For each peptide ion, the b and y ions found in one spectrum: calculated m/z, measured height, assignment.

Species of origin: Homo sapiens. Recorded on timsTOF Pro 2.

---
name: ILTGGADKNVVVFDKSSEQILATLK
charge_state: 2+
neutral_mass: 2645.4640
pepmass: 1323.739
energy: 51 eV
mz_values: [628.330,1167.673,1217.710,1314.742,1557.864,1578.874]
intensity_values: [54,20,37,37,52,100]
ion: ["b7","b12","y11","b13","b15","y14"]

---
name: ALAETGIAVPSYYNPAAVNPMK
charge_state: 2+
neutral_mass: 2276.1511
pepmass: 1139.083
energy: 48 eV
mz_values: [489.249,543.277,656.361,659.354,727.398,826.467,1451.699,1550.767,1621.804]
intensity_values: [38,100,52,55,55,52,98,52,27]
ion: ["y4","b6","b7","y6","b8","b9","y13","y14","y15"]

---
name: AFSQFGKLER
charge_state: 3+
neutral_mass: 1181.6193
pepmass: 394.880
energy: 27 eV
mz_values: [304.162,417.246,545.341,602.362,749.430]
intensity_values: [52,100,44,27,38]
ion: ["y2","y3","y4","y5","y6"]

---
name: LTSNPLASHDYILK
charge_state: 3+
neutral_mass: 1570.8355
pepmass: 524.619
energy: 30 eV
mz_values: [260.197,302.171,394.719,438.235,473.753,513.267,530.295,536.344,578.822,635.843,651.371,679.359,729.883,875.462,946.499,1036.506,1059.583,1156.636,1199.569]
intensity_values: [23,23,45,85,43,26,12,31,100,45,66,12,52,26,45,24,79,53,11]
ion: ["y2","b3","y6^2","y7^2","y8^2","b5","y9^2","y4","y10^2","y11^2","y5","y12^2","y13^2","y7","y8","b10","y9","y10","b11"]

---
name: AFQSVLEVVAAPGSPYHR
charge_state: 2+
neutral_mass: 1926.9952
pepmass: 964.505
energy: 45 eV
mz_values: [347.171,434.203,475.241,533.272,572.294,659.326,716.347,775.398,813.400,884.437,955.474,1054.543,1115.609,1153.611,1282.654]
intensity_values: [100,17,91,59,96,12,30,44,60,26,12,48,12,12,28]
ion: ["b3","b4","y3","b5","y4","y5","y6","b7","y7","y8","y9","y10","b11","y11","y12"]